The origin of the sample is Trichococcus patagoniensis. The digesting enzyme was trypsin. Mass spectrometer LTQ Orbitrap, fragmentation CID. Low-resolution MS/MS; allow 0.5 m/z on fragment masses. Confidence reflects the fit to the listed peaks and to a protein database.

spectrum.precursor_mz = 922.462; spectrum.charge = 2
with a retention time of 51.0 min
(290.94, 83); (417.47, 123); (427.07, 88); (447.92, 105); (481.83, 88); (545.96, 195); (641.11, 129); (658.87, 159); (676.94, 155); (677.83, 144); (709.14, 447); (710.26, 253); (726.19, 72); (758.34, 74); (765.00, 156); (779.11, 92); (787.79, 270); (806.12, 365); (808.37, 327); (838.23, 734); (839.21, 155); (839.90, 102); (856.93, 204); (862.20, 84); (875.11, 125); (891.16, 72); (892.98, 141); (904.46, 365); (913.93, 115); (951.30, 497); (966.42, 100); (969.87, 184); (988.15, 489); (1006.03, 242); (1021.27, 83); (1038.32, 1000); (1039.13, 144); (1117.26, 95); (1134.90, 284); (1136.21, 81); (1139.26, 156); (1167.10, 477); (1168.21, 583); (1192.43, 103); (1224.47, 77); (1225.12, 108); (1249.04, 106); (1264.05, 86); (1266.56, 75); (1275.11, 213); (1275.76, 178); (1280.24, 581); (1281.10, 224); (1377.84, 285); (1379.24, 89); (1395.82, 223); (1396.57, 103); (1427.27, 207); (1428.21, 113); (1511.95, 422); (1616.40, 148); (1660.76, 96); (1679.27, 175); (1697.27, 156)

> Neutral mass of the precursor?
Evaluating 2 × (m/z − 1.00728) gives 1842.909 Da.

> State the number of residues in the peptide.
16 residues long.

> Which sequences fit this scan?
EVTSFIESIENFDSVK [0.99]

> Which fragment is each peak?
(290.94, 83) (?); (417.47, 123) (?); (427.07, 88) (?); (447.92, 105) (y4); (481.83, 88) (?); (545.96, 195) (b5-H2O); (641.11, 129) (?); (658.87, 159) (?); (676.94, 155) (b6); (677.83, 144) (?); (709.14, 447) (y6); (710.26, 253) (y6 iso1); (726.19, 72) (?); (758.34, 74) (y13(2+)); (765.00, 156) (?); (779.11, 92) (?); (787.79, 270) (?); (806.12, 365) (b7); (808.37, 327) (y14(2+)); (838.23, 734) (y7); (839.21, 155) (y7 iso1); (839.90, 102) (?); (856.93, 204) (?); (862.20, 84) (?); (875.11, 125) (b8-H2O); (891.16, 72) (?); (892.98, 141) (?); (904.46, 365) (?); (913.93, 115) (?); (951.30, 497) (y8); (966.42, 100) (?); (969.87, 184) (?); (988.15, 489) (?); (1006.03, 242) (?); (1021.27, 83) (y9-NH3); (1038.32, 1000) (y9); (1039.13, 144) (y9 iso1); (1117.26, 95) (b10-H2O); (1134.90, 284) (?); (1136.21, 81) (?); (1139.26, 156) (?); (1167.10, 477) (y10); (1168.21, 583) (?); (1192.43, 103) (?); (1224.47, 77) (?); (1225.12, 108) (?); (1249.04, 106) (?); (1264.05, 86) (?); (1266.56, 75) (?); (1275.11, 213) (?); (1275.76, 178) (?); (1280.24, 581) (y11); (1281.10, 224) (y11 iso1); (1377.84, 285) (?); (1379.24, 89) (?); (1395.82, 223) (?); (1396.57, 103) (b12); (1427.27, 207) (y12); (1428.21, 113) (y12 iso1); (1511.95, 422) (?); (1616.40, 148) (?); (1660.76, 96) (?); (1679.27, 175) (?); (1697.27, 156) (?)

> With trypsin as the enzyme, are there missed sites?
No missed cleavages.

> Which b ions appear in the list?
b6, b7 and b12.

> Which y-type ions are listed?
y4, y6, y7, y8, y9, y10, y11, y12, y13 and y14.